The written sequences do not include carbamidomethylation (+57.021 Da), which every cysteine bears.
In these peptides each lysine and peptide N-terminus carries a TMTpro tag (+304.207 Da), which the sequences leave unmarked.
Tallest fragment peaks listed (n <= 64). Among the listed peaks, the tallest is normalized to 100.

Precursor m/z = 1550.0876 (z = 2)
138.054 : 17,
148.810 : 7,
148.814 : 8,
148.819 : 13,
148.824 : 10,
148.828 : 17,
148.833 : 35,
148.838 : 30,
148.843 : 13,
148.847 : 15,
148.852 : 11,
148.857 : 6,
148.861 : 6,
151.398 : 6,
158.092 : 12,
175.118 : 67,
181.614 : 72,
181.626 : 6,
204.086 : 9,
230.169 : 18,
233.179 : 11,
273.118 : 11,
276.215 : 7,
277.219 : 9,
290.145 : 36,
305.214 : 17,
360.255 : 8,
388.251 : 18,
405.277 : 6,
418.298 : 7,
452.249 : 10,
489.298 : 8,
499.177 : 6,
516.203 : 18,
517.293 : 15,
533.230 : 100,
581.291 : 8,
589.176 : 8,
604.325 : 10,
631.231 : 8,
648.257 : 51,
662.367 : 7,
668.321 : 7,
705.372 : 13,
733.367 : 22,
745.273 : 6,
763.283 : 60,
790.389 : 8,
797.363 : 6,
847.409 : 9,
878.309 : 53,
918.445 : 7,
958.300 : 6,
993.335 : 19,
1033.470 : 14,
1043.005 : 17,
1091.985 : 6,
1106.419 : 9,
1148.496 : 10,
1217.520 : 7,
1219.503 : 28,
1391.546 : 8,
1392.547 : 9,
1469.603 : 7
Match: M(+15.99)ESEGGADDS(+79.97)AEEGDLLDDDDNEDR
Certainty: 98%
Mods: oxidation on M1 and phosphorylation on S10 | Calculated monoisotopic mass: 3098.1628 Da | Matched intensity: 59% | Cleavages seen: 14 of 24 | Source protein: Heterogeneous nuclear ribonucleoproteins C1/C2 (HNRNPC, P07910) | Protein positions: 251-275 | Order not shown by the fragments: G5-E13, G14-D15, N22-E23
Interpreted peaks: 533.23 y4, 175.12 y1, 763.28 y6, 878.31 y7, 648.26 y5, 290.15 y2, 1219.50 y10, 733.37 b4-CH4SO, 993.34 y8, 516.20 y4-NH3, 305.21 intact tag, 517.29 b2-CH4SO, 1033.47 b8-CH4SO, 158.09 y1-NH3, 273.12 y2-NH3, 452.25 b1, 604.33 b3-CH4SO, 1148.50 b9-CH4SO, 1106.42 y9, 847.41 b6-CH4SO, 1392.55 y12 iso1, 581.29 b2, 1391.55 y12, 790.39 b5-CH4SO, 631.23 y5-NH3, 918.45 b7-CH4SO, 668.32 b3, 745.27 y6-H2O, 797.36 b4

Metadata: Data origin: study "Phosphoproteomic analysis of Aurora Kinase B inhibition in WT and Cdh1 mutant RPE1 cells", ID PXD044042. This sample is of Homo sapiens origin. Urea lysis, reduction/alkylation, LysC/trypsin digestion, TMT16 labelling, pooling, Fe-NTA phosphopeptide enrichment, StageTip desalting; hrMS2 on Orbitrap Eclipse (flow-through fractionated by basic reverse phase for RTS-SPS-MS3). The sample: strain: RPE1; material: cells; tmt mix: wild type and Cdh1 mutant, barasertib and untreated. Digestion of the proteins employed trypsin. The fragmentation method was HCD, and the measurements were made on Orbitrap Eclipse.